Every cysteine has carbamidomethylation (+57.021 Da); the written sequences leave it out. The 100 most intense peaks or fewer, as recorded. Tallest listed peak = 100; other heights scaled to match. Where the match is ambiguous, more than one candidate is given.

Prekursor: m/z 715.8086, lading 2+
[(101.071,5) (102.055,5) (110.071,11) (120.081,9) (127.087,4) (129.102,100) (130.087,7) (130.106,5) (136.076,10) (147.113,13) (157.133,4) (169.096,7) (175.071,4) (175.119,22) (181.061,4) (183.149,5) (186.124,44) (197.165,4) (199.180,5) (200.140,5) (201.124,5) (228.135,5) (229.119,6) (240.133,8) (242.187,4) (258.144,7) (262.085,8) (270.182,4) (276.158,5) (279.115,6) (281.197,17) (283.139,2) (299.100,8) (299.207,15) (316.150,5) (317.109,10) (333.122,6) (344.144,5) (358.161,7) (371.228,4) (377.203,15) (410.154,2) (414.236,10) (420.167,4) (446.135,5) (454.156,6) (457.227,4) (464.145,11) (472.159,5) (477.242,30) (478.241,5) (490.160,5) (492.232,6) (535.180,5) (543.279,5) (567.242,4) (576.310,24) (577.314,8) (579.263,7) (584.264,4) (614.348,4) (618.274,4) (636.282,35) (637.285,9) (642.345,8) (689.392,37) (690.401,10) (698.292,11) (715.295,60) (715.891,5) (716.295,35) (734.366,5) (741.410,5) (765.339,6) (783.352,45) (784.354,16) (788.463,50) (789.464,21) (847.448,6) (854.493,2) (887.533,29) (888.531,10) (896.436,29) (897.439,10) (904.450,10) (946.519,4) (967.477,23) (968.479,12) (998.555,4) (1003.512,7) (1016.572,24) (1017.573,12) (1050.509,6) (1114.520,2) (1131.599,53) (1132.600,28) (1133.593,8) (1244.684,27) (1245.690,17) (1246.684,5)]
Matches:
* DSNM(ox)ALFGSDTEK - very high
Molecular formula: C58H91N15O25S
Monoisotopic mass: 1429.6031 Da
Mass error: -0.3 ppm
Matched intensity: 34%
Bond coverage: 10 of 12
Identified fragments: y1 (147.113), y2 (276.158), y3 (377.203), y4 (492.232), y5 (579.263), y6 (636.282), y7 (783.352), y8 (896.436), y9 (967.477), y10 (1114.520), b3 (317.109), b4 (464.145), b5 (535.180), y1-H2O (129.102), y1-NH3 (130.087), y2-H2O (258.144), y6-H2O (618.274), y7-H2O (765.339), y10-CH4SO (1050.509), b3-H2O (299.100), b4-H2O (446.135), b6-CH4SO (584.264), a2 (175.071), internal-NM(ox)A (333.122), immonium E (102.055), immonium F (120.081), y1-H2O M+1 (130.106), y6 M+1 (637.285), y7 M+1 (784.354), y8 M+1 (897.439), y9 M+1 (968.479)

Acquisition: The sample was taken from Dreissena polymorpha. The proteins had been digested by trypsin. Run on Q Exactive.